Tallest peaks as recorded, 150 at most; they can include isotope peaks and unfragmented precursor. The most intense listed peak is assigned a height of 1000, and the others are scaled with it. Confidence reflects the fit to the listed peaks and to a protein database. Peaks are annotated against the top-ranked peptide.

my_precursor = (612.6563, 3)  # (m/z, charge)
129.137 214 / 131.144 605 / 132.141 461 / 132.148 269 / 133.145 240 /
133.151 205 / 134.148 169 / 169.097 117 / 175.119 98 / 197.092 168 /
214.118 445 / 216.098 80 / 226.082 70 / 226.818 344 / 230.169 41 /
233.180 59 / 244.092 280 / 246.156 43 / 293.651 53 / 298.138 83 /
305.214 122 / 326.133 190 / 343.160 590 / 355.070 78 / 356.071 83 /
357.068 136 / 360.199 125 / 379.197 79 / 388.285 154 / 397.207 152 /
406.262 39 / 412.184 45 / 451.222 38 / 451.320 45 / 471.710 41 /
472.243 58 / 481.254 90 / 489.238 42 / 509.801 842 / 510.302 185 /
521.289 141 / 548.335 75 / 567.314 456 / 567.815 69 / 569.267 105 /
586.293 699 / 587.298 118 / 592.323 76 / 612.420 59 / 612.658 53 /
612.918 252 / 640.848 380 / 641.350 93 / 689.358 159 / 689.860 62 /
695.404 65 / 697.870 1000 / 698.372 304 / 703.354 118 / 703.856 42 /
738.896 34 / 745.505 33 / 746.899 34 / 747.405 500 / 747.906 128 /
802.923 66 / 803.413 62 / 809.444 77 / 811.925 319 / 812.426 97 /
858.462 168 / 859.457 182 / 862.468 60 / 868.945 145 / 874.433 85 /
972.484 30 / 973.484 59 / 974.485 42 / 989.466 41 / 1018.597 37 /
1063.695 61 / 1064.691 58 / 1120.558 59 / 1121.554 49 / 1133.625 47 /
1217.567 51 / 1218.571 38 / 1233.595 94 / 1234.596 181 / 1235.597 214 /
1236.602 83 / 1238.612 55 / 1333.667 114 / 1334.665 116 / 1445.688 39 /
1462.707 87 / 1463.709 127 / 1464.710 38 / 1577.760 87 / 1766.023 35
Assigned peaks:
129.137	reporter ion
131.144	reporter ion
132.141	reporter ion
132.148	reporter ion
133.145	reporter ion
133.151	reporter ion
134.148	reporter ion
175.119	y1
197.092	b2-17
214.118	b2
216.098	internal NE-28
226.082	internal NE-18
244.092	internal NE
246.156	y2
293.651	y5^2
305.214	cleaved tag
326.133	b3-17
343.160	b3
360.199	y3
412.184	internal PENA
489.238	y4
509.801	y6^2
510.302	y6^2 isotope
548.335	internal DK(tmtpro)
567.314	y7^2
567.815	y7^2 isotope
569.267	y5-17
586.293	y5
587.298	y5 isotope
612.658	precursor^3
640.848	y8^2
641.350	y8^2 isotope
689.358	y9-17^2
689.860	y9-17^2 isotope
695.404	internal FDK(tmtpro)
697.870	y9^2
698.372	y9^2 isotope
747.405	y10^2
747.906	y10^2 isotope
802.923	y11-18^2
803.413	y11-17^2
809.444	internal NFDK(tmtpro)
811.925	y11^2
812.426	y11^2 isotope
868.945	y12^2
1018.597	y6
1133.625	y7
Leading candidate: VNEVNFDK(tmtpro)PENAR 99%
Modifications: a TMTpro tag on K8
Theoretical neutral mass: 1834.9498 Da
Intensity explained: 70%
Bond coverage: 12 of 12
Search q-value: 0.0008
Order not shown by the fragments: none

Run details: Digestion: trypsin. Measurements were performed with Orbitrap Fusion Lumos as the instrument.